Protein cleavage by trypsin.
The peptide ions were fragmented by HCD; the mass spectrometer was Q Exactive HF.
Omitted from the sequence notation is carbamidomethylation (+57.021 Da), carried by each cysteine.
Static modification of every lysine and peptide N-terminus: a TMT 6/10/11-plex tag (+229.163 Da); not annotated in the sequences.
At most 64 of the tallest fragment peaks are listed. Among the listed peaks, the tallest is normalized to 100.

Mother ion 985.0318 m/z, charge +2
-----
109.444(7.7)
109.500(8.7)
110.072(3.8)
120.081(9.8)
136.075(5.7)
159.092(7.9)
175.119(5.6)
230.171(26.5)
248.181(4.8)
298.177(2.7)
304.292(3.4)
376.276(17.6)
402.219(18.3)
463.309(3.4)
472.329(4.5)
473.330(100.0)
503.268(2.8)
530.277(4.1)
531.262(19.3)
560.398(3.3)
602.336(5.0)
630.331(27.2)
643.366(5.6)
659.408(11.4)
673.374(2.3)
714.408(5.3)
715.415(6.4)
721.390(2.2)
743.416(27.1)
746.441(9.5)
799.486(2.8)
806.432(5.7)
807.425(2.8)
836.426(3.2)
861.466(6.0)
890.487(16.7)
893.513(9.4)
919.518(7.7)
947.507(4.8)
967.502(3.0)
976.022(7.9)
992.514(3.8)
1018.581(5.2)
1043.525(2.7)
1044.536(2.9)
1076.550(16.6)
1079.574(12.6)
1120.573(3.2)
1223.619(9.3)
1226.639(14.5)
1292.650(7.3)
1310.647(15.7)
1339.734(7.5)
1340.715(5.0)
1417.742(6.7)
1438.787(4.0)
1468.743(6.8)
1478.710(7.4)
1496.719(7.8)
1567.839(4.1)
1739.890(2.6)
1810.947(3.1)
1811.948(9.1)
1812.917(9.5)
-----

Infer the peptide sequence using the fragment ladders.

For precursor m/z 985.0318 and charge 2+: neutral mass 1968.049 Da.

Take water plus a proton (19.018) as the start and read the y series from the C-terminus:
y1 376.276: +357.258 = K(+229.16)
y2 473.330: +97.054 = P
y3 659.408: +186.078 = W
y4 746.441: +87.033 = S
y5 893.513: +147.072 = F
y 1079.574: +186.061 = a gap that may be W, or A + D, or E + G (this step gives no order)
y 1226.639: +147.065 = F
y 1339.734: +113.095 = L/I
y 1438.787: +99.053 = V
y 1567.839: +129.052 = E
Delta (MH+ - last y): 401.22 = a gap that may be D + G, after taking off the terminal +229.16 (this step gives no order)

b ions in order from the N-terminus, measured from a proton (1.007):
b2 402.219: +401.212 = a gap that may be D + G, after taking off the terminal +229.16 (this step gives no order)
b3 531.262: +129.043 = E
b4 630.331: +99.069 = V
b5 743.416: +113.085 = L/I
b6 890.487: +147.071 = F
b7 947.507: +57.020 = G
b8 1076.550: +129.043 = E
b9 1223.619: +147.069 = F
b10 1310.647: +87.028 = S
b11 1496.719: +186.072 = W
Beyond the last b ion, up to the whole peptide (MH+, less water): 454.33 = a gap that may be K(+229.16) + P (this step gives no order)

What the steps support is <gap 401.212>EVLFGEFSWPK; they leave the rest open. L = Leu or Ile.

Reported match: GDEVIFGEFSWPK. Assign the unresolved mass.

401.212 Da is (+229.16)-GD, whose residues add up to 401.211.
Calculated mass 1968.040 Da; observed 1968.049 Da.

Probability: 99%
Fragment ions:
ion	m/z
y2+	473.330
b4+	630.331
b5+	743.416
intact tag	230.171
b3+	531.262
b2+	402.219
y1+	376.276
b6+	890.487
b8+	1076.550
b10+	1310.647
y8+	1226.639
y7+	1079.574
y3+	659.408
imm F	120.081
y4+	746.441
y5+	893.513
b9+	1223.619
imm W	159.092
prec-H2O++	976.022
b11+	1496.719
y9+	1339.734
b11-H2O+	1478.710
b10-H2O+	1292.650
a11+	1468.743
a5+	715.415
a4+	602.336
b7+	947.507
y11+	1567.839
y10+	1438.787
a3+	503.268